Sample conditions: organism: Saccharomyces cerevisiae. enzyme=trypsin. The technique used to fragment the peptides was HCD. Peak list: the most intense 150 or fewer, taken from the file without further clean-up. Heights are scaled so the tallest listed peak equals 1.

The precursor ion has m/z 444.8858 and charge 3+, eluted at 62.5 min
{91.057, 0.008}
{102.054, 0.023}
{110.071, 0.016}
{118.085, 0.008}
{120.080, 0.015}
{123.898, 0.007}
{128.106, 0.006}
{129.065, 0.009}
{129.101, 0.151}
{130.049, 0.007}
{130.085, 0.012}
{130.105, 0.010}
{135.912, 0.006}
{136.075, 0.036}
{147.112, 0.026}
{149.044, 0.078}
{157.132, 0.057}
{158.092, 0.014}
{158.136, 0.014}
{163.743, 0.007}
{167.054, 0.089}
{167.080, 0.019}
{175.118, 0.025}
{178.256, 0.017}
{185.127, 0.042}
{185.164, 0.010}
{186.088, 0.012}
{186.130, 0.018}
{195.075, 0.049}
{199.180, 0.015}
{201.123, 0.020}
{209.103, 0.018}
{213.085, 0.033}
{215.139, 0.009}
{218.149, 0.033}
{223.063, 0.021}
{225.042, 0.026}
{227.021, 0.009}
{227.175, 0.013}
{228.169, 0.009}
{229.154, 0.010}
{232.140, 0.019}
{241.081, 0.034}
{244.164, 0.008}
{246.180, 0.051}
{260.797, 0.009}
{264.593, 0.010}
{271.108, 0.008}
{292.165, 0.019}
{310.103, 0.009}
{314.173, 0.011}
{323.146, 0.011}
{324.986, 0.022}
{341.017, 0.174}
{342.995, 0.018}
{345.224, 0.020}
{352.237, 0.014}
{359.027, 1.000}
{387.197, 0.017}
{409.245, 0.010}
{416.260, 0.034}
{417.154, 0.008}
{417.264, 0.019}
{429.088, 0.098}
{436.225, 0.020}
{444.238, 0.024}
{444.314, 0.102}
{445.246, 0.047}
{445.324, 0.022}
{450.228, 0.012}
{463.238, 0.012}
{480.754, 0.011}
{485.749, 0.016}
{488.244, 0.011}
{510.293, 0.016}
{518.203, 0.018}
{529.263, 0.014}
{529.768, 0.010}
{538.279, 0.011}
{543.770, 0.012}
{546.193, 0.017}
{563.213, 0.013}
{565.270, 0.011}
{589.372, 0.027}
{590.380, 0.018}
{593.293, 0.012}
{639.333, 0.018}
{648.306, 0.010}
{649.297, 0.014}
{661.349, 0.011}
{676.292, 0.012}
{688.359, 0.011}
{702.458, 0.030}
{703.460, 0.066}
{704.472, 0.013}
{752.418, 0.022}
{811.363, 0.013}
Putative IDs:
  EENAHLETYKV 90%
Elemental formula: C58H89N15O21; Error: -0.1 ppm; Share of listed intensity explained: 10%; Backbone bonds with an ion: 7 of 10; Measured neutral mass: 1331.636 Da
Annotation: a1 at 102.054, H immonium at 110.071, y1 at 118.085, Y immonium at 136.075, y2-H2O at 228.169, y2-NH3 at 229.154, b2-H2O at 241.081, y2 at 246.180, y3 at 409.245, y8^2+ at 480.754, y4 at 510.293, y9-NH3^2+ at 529.263, y9-NH3^2+ iso1 at 529.768, b5-H2O at 563.213, y10-H2O^2+ at 593.293, y5 at 639.333, b6-H2O at 676.292, y6 at 752.418